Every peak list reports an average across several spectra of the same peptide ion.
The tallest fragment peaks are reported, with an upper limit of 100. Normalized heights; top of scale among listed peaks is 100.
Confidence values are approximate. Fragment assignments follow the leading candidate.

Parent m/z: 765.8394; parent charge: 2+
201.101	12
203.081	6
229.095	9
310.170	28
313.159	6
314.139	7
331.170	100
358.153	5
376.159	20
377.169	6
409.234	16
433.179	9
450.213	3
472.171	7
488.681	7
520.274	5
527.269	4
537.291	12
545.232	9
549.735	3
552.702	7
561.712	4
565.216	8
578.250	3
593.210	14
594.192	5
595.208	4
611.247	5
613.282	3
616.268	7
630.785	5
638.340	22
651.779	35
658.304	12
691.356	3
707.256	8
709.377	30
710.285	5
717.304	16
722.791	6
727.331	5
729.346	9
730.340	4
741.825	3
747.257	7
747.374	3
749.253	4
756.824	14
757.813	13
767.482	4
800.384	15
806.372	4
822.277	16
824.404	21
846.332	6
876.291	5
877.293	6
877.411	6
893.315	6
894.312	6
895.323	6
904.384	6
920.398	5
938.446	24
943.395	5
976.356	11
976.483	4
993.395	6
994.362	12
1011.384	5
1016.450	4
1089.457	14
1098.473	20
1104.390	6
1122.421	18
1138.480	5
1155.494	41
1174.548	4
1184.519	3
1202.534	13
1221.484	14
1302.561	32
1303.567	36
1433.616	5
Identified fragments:
- 310.170: y2
- 409.234: y3
- 537.291: y4
- 638.340: y5
- 709.377: y6
- 824.404: y7
- 938.446: y8
- 1098.473: y9
- 549.735: y9^2
- 1155.494: y10
- 578.250: y10^2
- 1302.561: y11
- 651.779: y11^2
- 1433.616: y12
- 717.304: y12^2
- 229.095: b2
- 376.159: b3
- 433.179: b4
- 593.210: b5
- 707.256: b6
- 822.277: b7
- 893.315: b8
- 994.362: b9
- 1122.421: b10
- 1221.484: b11
- 520.274: y4-NH3
- 691.356: y6-H2O
- 1138.480: y10-NH3
- 358.153: b3-H2O
- 876.291: b8-NH3
- 976.356: b9-H2O
- 1104.390: b10-H2O
- 201.101: a2
- 565.216: a5
- 756.824: parent-H2O^2
- 377.169: b3 isotope
- 894.312: b8 isotope
- 895.323: b8 2nd isotope
- 1303.567: y11 isotope
Matches:
* PMFGC[Carbamidomethyl]NDATQVYK: 0.99
Mods: carbamidomethylation on C5
Theoretical neutral mass: 1529.6643 Da
Bonds covered: 11 of 12
Order not fixed by the main ion series: Y12-K13

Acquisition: The sample was obtained from Zea mays. Fragmentation used: CID.